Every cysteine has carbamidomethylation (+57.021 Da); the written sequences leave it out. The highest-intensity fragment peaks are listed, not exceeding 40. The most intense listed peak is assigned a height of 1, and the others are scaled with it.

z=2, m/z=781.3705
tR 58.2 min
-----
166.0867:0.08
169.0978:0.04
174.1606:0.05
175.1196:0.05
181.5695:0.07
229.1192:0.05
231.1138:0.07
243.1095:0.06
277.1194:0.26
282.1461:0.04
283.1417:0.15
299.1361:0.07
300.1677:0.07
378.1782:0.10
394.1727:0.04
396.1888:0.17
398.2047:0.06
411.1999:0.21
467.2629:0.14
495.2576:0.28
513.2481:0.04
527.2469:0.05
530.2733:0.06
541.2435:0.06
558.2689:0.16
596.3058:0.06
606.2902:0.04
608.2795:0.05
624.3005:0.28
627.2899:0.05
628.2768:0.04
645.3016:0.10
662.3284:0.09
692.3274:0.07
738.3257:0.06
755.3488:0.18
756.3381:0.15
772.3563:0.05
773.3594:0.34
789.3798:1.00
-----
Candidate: PANQFSQPPSNVEF - confident
PTMs: none; Mass error: +3.6 ppm; Explained intensity: 81%; Cleavages seen: 8 of 13; Source protein: Protein SCD6 (SCD6, P45978); Residues the ladder does not order: P1-A2, P9-E13
Peaks accounted for: y1+ = 166.0867, y6+ = 692.3274, y7+ = 789.3798, b2+ = 169.0978, b3+ = 283.1417, b4+ = 411.1999, b5+ = 558.2689, b6+ = 645.3016, b7+ = 773.3594, y2-H2O+ = 277.1194, b4-NH3+ = 394.1727, b5-NH3+ = 541.2435, b6-H2O+ = 627.2899, b6-NH3+ = 628.2768, b7-H2O+ = 755.3488, b7-NH3+ = 756.3381, a5+ = 530.2733, internal VE = 229.1192, internal NQ = 243.1095, internal PPS = 282.1461, internal PSN = 299.1361, internal PPSN = 396.1888, internal PSNV = 398.2047, internal PPSNV = 495.2576, internal PSNVE = 527.2469, internal PPSNVE = 624.3005

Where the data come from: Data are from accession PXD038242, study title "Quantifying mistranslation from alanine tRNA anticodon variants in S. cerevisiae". Organism: Saccharomyces cerevisiae. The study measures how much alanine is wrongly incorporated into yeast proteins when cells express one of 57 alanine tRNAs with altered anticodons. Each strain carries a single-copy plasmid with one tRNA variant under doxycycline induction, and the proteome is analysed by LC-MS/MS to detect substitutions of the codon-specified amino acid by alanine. Sample details: material: cells; medium: medium lacking leucine and uracil. Proteins were digested with trypsin. MS/MS on Orbitrap Eclipse, fragmentation by HCD.